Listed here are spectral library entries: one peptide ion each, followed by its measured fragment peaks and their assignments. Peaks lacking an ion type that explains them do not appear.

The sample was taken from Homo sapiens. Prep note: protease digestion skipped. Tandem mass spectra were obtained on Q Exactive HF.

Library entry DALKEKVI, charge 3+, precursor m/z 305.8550
m/z: 72.081 Int.: 30 imm. V
m/z: 84.081 Int.: 19 imm. K-17
m/z: 86.097 Int.: 100 imm. L/I
m/z: 88.040 Int.: 43 a1
m/z: 132.102 Int.: 18 y1
m/z: 159.077 Int.: 41 a2
m/z: 187.071 Int.: 5 b2
m/z: 231.169 Int.: 3 y2
m/z: 240.134 Int.: 25 KE-18 internal
m/z: 242.186 Int.: 4 LK internal
m/z: 258.144 Int.: 3 KE internal
m/z: 299.700 Int.: 3 y5-18^2
m/z: 308.705 Int.: 12 y5^2
m/z: 339.204 Int.: 2 EKV-18 internal
m/z: 357.213 Int.: 12 EKV internal
m/z: 359.264 Int.: 5 y3
m/z: 470.298 Int.: 4 y4-18
m/z: 485.309 Int.: 3 KEKV internal
m/z: 488.307 Int.: 12 y4
m/z: 616.402 Int.: 12 y5
m/z: 729.486 Int.: 25 y6
Confidence: 99%